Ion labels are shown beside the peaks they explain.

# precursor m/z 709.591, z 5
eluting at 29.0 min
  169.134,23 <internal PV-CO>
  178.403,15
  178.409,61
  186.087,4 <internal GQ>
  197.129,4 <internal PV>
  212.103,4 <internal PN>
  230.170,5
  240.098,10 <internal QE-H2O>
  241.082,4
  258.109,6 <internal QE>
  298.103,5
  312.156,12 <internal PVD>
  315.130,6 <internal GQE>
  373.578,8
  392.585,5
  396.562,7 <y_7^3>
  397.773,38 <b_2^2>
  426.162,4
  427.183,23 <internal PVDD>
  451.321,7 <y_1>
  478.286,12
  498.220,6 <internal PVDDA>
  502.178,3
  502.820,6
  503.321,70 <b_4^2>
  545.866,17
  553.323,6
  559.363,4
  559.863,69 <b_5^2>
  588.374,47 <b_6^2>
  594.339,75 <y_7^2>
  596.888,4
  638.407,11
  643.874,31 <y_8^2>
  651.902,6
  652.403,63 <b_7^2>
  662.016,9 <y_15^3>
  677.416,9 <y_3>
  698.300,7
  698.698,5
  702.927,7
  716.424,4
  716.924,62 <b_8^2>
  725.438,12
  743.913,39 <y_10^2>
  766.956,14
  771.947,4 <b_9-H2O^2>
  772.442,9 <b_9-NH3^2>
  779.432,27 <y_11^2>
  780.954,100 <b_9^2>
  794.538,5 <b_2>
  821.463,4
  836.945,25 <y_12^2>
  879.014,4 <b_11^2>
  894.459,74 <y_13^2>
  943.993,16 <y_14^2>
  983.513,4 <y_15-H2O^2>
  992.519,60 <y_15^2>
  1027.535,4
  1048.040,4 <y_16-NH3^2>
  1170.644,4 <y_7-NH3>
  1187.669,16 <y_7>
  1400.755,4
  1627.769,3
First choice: [+304.2071]-GK[+304.2071]PNIGQEQPVDDAAEVPQREPEK[+304.2071] (99%)
Mods: a TMTpro tag on the N-terminus, a TMTpro tag on K2 and a TMTpro tag on K24
Calculated mass: 3542.9151 Da
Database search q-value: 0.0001
From protein: Protein OS-9 (OS9, Q13438)
Position in protein: 379-402
Species: Homo sapiens
Residues whose order the peaks leave open: G1-K2, P3-N4, A15-E16, P18-E21, P22-E23

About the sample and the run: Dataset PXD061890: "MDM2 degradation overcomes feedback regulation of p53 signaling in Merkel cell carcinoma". Derived from Homo sapiens. The protease here was trypsin. Which instrument and fragmentation? Orbitrap Fusion Lumos and HCD.